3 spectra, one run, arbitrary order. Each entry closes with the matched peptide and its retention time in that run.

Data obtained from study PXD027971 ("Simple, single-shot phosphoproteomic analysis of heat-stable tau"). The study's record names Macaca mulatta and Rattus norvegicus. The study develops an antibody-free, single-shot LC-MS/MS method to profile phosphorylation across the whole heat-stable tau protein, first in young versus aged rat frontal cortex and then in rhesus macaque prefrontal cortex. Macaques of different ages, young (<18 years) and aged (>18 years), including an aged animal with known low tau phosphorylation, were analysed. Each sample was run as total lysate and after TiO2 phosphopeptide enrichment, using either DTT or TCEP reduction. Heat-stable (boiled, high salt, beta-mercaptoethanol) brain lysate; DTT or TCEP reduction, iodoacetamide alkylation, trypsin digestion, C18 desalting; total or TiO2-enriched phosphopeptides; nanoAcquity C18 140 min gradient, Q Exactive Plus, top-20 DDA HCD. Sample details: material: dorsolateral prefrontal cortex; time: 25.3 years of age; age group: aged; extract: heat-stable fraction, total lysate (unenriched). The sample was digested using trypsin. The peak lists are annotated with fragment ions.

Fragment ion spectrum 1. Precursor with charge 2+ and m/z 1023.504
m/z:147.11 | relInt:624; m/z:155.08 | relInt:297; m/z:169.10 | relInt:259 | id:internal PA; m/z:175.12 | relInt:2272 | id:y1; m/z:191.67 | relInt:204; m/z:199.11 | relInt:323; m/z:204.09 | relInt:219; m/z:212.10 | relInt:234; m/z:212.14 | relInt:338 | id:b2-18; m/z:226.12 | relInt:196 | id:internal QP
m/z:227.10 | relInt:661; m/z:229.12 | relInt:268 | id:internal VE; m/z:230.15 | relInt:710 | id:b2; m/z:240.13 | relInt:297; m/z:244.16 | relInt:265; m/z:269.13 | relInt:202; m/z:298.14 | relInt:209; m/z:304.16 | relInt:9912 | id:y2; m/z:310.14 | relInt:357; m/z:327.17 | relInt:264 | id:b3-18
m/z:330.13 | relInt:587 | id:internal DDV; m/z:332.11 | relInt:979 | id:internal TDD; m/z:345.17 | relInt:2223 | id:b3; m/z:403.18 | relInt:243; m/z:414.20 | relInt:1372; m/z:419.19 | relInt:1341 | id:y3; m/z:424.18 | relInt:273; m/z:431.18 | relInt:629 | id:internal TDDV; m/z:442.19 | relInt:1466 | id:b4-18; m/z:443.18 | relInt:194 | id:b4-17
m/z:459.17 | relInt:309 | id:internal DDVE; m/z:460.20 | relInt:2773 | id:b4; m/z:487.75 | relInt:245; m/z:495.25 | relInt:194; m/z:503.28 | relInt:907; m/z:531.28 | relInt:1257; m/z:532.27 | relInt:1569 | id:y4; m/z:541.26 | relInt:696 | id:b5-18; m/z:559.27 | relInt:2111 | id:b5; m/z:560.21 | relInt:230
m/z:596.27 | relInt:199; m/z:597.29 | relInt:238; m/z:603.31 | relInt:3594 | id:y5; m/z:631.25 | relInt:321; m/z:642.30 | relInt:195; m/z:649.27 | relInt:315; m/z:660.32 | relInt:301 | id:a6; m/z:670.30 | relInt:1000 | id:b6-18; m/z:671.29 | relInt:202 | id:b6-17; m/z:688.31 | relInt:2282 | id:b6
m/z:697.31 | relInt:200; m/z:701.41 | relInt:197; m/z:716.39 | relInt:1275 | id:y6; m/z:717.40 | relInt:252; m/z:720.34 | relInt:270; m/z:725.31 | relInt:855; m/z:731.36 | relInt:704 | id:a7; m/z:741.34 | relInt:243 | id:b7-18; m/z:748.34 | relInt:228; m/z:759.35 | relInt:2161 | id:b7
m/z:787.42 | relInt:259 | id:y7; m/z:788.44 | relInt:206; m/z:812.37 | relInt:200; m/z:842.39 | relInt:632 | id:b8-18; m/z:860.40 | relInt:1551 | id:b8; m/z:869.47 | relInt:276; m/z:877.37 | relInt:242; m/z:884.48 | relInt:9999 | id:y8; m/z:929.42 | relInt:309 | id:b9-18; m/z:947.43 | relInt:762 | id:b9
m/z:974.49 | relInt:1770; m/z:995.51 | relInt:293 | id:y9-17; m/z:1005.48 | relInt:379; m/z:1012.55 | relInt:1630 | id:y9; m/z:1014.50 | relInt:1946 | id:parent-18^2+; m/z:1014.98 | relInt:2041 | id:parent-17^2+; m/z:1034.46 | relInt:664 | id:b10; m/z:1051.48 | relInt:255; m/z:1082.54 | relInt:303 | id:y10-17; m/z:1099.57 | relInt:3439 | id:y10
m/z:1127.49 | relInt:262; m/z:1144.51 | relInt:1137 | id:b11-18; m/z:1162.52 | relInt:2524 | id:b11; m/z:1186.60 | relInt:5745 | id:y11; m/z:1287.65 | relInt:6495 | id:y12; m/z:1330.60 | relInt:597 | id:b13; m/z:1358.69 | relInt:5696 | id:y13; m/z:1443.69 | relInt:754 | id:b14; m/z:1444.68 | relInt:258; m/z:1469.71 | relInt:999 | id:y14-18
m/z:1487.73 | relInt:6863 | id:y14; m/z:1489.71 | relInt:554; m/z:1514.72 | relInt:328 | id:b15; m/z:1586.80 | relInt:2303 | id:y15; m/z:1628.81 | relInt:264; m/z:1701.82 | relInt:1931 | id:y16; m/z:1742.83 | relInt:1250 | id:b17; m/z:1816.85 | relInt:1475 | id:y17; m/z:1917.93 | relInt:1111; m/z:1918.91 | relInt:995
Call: KTDDVEATSSQPALALDER [98%]
tR = 78.3 min

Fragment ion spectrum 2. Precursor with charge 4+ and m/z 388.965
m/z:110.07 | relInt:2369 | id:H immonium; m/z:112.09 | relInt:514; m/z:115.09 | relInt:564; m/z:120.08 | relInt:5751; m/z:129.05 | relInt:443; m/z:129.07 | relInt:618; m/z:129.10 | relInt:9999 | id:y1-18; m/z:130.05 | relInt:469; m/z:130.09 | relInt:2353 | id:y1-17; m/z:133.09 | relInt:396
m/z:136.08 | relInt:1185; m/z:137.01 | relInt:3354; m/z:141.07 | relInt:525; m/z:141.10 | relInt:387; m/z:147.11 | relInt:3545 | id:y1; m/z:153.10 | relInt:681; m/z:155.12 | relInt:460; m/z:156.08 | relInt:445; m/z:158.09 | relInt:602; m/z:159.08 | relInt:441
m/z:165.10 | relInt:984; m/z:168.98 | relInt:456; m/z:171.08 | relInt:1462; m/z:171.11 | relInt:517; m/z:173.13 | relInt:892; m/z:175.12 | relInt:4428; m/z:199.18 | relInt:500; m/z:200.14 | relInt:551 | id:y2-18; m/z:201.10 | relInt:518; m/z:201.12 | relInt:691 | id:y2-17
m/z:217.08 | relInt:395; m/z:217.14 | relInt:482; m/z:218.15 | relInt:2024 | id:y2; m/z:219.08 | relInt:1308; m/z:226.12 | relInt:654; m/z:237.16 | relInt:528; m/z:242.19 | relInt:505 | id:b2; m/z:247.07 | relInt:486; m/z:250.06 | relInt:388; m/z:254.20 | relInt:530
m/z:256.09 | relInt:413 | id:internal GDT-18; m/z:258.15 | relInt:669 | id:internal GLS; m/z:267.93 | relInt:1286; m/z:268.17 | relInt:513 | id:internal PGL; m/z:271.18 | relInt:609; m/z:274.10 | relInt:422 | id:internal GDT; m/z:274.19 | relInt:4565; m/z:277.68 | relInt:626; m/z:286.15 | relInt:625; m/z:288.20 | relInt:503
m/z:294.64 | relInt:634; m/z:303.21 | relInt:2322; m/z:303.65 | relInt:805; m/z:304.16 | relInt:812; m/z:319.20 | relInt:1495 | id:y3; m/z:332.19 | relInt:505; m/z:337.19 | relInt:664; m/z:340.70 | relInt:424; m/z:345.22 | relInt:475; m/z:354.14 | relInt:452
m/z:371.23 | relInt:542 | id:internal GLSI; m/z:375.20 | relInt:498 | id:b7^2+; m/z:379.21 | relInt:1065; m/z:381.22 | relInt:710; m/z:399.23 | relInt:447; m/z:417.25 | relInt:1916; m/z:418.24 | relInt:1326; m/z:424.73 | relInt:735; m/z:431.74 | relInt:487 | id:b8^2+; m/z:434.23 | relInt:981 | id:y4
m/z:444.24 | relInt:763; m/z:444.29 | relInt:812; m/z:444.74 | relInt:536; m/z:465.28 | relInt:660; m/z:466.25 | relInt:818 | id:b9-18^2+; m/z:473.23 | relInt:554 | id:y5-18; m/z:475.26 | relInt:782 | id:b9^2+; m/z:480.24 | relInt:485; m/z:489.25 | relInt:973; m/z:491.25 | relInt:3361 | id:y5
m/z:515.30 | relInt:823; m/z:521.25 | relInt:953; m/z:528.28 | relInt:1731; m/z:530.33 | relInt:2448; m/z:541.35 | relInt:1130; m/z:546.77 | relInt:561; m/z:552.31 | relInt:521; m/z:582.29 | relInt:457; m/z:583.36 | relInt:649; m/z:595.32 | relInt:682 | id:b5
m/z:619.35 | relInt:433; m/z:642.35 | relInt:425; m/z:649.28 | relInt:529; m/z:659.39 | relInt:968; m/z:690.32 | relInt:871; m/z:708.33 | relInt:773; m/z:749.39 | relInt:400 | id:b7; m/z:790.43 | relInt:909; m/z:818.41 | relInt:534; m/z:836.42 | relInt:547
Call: IKSEHPGLSIGDTAK [99%]
tR = 68.8 min

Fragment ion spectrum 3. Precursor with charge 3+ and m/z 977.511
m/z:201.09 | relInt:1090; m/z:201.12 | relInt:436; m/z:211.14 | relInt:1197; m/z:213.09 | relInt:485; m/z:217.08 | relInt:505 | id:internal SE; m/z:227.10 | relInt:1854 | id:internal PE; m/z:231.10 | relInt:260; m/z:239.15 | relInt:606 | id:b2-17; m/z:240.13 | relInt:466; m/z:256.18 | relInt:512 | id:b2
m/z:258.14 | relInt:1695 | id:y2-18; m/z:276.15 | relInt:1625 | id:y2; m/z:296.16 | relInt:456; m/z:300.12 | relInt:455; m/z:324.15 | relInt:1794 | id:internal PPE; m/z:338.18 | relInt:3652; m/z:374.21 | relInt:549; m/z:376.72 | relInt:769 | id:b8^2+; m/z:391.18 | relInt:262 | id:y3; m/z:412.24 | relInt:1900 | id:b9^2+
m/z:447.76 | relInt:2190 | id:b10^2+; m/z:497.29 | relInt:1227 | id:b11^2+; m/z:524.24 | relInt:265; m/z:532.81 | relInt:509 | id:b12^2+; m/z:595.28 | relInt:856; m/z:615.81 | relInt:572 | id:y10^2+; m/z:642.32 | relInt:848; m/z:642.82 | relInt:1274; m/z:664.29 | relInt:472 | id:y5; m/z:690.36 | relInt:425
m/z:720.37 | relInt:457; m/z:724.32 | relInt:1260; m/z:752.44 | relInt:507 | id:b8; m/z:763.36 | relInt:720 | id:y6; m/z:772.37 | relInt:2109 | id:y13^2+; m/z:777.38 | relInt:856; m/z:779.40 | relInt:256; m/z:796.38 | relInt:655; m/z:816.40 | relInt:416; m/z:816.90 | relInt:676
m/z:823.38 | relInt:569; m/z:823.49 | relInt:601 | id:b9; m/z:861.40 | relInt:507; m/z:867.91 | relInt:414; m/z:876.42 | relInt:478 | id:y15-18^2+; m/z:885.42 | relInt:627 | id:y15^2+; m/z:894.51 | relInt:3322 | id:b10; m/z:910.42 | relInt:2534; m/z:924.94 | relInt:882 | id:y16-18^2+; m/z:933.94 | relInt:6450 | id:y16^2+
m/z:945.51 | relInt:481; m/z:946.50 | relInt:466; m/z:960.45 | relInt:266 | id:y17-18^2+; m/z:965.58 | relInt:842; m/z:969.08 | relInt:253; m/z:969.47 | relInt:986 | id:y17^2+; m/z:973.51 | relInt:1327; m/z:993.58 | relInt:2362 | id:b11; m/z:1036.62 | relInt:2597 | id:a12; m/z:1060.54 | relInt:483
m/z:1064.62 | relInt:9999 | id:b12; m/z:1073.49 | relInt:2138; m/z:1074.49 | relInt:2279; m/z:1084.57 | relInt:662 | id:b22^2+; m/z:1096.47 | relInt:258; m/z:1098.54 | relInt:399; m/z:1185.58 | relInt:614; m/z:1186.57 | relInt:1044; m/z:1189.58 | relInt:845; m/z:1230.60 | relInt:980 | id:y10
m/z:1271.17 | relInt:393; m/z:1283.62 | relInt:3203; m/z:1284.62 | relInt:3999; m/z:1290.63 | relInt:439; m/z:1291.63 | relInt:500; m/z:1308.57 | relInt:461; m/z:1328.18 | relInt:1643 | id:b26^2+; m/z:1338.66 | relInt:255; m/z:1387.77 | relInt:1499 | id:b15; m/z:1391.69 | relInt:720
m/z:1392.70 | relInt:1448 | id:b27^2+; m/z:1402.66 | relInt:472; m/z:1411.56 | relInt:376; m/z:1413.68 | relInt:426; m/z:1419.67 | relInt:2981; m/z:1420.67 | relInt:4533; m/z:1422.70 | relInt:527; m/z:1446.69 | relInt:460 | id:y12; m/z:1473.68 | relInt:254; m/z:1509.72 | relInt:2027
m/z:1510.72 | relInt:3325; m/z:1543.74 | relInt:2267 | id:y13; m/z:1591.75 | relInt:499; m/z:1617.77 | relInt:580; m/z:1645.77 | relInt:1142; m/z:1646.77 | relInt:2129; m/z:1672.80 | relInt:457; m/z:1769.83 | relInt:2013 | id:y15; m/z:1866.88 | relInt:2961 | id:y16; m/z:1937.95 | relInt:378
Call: VRPGSALAAAVAPPEPSEPVRDVSWDEK [90%]
Looks chimeric with: AELSYRGPVSETEPEPLYSVEAADYR (3+), giving 201.09 = b2, 338.18 = y2, 524.24 = y4, 595.28 = y5, 720.37 = b6, 724.32 = y6, 777.38 = b7, 910.42 = y8, 973.51 = b9, 1060.54 = b10, 1073.49 = y9, 1186.57 = y10, 1189.58 = b11, 1283.62 = y11, 1290.63 = b12, 1419.67 = b13, 1509.72 = y13, 1645.77 = b15
tR = 127.4 min